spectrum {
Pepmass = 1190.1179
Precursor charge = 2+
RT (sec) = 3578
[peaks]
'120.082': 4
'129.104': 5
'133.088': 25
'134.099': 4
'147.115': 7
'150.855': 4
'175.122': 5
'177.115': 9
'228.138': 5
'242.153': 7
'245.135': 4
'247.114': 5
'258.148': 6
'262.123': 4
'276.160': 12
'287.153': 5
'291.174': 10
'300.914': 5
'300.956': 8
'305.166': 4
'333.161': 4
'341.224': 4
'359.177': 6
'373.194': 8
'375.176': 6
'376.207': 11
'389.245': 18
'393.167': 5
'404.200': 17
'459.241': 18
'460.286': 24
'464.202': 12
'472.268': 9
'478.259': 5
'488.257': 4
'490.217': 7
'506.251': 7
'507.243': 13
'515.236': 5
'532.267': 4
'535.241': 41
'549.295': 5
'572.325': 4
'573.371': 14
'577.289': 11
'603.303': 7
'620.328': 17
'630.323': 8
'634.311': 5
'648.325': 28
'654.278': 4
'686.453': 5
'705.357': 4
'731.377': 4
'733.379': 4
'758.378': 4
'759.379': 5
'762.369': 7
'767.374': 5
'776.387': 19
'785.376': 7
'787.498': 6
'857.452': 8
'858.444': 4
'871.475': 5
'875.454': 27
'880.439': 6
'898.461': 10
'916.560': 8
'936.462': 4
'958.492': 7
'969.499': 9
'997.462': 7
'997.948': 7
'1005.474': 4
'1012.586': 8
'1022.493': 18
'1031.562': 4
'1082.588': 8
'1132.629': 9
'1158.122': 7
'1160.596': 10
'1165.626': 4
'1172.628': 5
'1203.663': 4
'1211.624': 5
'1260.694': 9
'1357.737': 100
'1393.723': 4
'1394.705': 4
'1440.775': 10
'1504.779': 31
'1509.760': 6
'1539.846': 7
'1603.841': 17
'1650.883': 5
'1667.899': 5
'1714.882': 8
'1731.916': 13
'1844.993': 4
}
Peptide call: AAGGFMIQVM(ox)PGATDETLLAIEK (99%)
Modified residues: oxidation on M10
Molecular formula: C104H171N25O34S2
Calculated monoisotopic mass: 2378.1862 Da
Matched intensity: 63%
Protein match: 33 kDa chaperonin (hslO, A0A5F0MN35)
Order not fixed by the main ion series: A1-F5, T14-E16
Fragment annotation: 147.12: y1; 276.16: y2; 389.25: y3; 460.29: y4; 573.37: y5; 686.45: y6; 787.50: y7; 1132.63: y10; 1203.66: y11; 1260.69: y12; 1357.74: y13; 1504.78: y14; 1603.84: y15; 1731.92: y16; 1844.99: y17; 404.20: b5; 535.24: b6; 648.33: b7; 776.39: b8; 875.45: b9; 1022.49: b10; 129.10: y1-H2O; 258.15: y2-H2O; 1440.78: y14-CH4SO; 1539.85: y15-CH4SO; 1667.90: y16-CH4SO; 1714.88: y16-NH3; 857.45: y16-H2O^2; 630.32: b7-H2O; 758.38: b8-H2O; 958.49: b10-CH4SO; 1005.47: b10-NH3; 507.24: a6; 620.33: a7; 1158.12: parent-CH4SO^2; 228.14: int. QV; 242.15: int. IQ; 245.14: int. MI; 247.11: int. VM(ox); 262.12: int. GGF; 333.16: int. AGGF; 341.22: int. IQV; 373.19: int. MIQ; 375.18: int. QVM(ox); 393.17: int. GGFM; 472.27: int. MIQV; 488.26: int. IQVM(ox); 120.08: imm F

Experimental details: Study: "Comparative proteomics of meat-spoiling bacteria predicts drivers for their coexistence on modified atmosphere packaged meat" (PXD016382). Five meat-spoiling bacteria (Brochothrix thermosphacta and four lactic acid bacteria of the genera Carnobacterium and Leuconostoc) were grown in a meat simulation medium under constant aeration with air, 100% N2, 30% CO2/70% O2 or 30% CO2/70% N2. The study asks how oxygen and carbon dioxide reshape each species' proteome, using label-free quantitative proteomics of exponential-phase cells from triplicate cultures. Sample details: material: bacterial cells; medium: meat simulation medium; time: exponential growth phase. Proteins were proteolysed with trypsin. Fragmentation by HCD; spectra measured on Q Exactive HF-X.